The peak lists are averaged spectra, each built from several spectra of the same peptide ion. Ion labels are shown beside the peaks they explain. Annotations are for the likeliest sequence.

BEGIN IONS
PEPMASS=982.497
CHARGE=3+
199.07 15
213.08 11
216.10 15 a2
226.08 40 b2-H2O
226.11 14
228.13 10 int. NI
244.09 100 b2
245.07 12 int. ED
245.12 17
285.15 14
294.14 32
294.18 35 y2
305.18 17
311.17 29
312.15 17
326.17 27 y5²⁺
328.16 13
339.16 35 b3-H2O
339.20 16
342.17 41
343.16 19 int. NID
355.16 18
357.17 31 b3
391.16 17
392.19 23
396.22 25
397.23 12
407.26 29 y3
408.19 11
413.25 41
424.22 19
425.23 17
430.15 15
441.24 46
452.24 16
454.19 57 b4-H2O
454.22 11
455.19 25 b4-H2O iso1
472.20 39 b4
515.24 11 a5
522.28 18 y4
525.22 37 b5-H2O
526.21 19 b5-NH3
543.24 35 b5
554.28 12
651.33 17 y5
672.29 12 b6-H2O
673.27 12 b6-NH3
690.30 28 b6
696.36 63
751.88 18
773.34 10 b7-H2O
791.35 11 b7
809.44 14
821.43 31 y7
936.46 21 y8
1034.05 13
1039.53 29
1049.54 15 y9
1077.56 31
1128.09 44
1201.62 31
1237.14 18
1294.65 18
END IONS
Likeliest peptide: ENIDAFTSTPRPLPQ[+0.9840]EVLDGIEDLFK (0.80); else ENIDAFTSTPR[+0.9840]PLPQEVLDGIEDLFK (0.15)

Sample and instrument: In terms of species, the sample is from Zea mays. Ion dissociation was performed by CID.